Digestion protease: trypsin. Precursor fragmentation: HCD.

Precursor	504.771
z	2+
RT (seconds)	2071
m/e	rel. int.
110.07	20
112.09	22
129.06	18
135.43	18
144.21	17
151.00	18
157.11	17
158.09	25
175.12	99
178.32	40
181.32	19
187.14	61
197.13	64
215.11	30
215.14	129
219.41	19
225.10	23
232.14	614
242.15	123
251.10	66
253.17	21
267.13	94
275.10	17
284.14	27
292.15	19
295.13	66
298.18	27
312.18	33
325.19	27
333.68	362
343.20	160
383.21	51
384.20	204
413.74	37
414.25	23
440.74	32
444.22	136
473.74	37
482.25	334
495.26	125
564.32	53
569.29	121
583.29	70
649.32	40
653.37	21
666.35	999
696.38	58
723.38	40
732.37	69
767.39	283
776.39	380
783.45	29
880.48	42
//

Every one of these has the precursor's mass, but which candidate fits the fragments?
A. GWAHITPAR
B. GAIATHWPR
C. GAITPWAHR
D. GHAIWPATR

The answer is C. b and y ions matched: 3 for A, 7 for B, 13 for C and 1 for D.

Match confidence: 0.99
Identified fragments:
- 175.12: y1
- 312.18: y2
- 383.21: y3
- 569.29: y4
- 666.35: y5
- 333.68: y5^2
- 767.39: y6
- 384.20: y6^2
- 880.48: y7
- 440.74: y7^2
- 129.06: b2
- 242.15: b3
- 343.20: b4
- 157.11: y1-H2O
- 158.09: y1-NH3
- 649.32: y5-NH3
- 325.19: b4-H2O
- 187.14: int. IT-CO
- 197.13: int. IT-H2O
- 215.14: int. IT
- 284.14: int. PW
- 110.07: H immonium
- 112.09: R-NH3 immonium